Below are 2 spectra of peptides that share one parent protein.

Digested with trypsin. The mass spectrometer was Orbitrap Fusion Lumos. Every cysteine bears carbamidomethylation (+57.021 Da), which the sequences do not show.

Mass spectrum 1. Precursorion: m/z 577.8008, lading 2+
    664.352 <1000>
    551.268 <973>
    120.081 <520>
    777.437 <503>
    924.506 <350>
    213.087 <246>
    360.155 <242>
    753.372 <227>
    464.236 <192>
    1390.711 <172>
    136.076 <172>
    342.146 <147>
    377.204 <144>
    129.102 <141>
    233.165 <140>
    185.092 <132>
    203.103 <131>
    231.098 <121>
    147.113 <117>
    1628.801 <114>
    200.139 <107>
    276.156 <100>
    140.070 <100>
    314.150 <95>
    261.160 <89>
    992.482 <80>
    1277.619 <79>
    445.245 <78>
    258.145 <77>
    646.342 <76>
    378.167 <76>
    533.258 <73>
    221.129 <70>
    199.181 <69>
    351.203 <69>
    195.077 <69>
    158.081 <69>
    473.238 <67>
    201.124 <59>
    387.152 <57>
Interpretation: ETFLISSTEK (very strong, 99%)
Ions assigned: 120.081 immonium F, 129.102 y1-18, 147.113 y1, 201.124 int. IS, 203.103 a2, 213.087 b2-18, 231.098 b2, 233.165 int. FL-28, 258.145 y2-18, 261.160 int. FL, 276.156 y2, 360.155 b3-18, 377.204 y3, 378.167 b3, 464.236 y4, 473.238 b4-18, 533.258 y5-18, 551.268 y5, 646.342 y6-18, 664.352 y6, 777.437 y7, 924.506 y8

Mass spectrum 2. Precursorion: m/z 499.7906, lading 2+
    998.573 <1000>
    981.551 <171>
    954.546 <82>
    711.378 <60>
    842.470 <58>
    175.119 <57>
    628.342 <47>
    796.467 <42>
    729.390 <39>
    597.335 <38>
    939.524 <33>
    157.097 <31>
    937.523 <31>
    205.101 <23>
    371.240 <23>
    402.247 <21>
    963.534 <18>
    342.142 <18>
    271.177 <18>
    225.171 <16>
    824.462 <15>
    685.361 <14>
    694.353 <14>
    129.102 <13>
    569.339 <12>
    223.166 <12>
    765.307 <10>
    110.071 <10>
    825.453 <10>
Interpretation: RLTPENLR (very strong, 99%)
Ions assigned: 175.119 y1, 271.177 y2-17, 371.240 b3, 402.247 y3, 569.339 a5, 597.335 b5, 628.342 y5, 694.353 b6-17, 711.378 b6, 729.390 y6, 796.467 a7, 824.462 b7, 825.453 y7-17, 842.470 y7, 998.573 precursor

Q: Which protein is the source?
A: Serpin domain-containing protein (g.38630, A0A1B6G556, Cuerna arida).

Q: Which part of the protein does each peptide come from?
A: ETFLISSTEK (240-249), RLTPENLR (304-311).

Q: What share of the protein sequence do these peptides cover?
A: 18 of its 438 residues (4%).